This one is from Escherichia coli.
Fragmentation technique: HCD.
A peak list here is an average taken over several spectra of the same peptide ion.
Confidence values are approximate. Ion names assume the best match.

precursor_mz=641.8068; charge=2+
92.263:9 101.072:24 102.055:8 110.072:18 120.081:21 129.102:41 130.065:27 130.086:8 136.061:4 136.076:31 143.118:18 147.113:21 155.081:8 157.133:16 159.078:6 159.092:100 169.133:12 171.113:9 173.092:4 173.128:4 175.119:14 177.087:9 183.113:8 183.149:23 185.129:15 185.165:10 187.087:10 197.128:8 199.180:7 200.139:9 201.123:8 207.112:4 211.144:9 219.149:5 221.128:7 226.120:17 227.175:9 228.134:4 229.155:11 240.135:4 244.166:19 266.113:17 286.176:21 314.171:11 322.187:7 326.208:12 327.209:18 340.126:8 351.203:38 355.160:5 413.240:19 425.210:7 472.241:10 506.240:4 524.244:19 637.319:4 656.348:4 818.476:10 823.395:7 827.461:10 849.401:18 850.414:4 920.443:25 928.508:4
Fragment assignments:
y2	177.087
b2	185.129
b3	322.187
b5	524.244
b8	849.401
b8 2+	425.210
b9	920.443
y2-H2O	159.078
b5-H2O	506.240
a2	157.133
internal HSD	340.126
immonium E	102.055
immonium H	110.072
immonium W	159.092
b8 13C	850.414
Best hit: ALHSDPVEAWAS
Probability: 0.99
Modified residues: none
From protein: Respiratory nitrate reductase 1 alpha chain (narG, P09152)
Taxon: Escherichia coli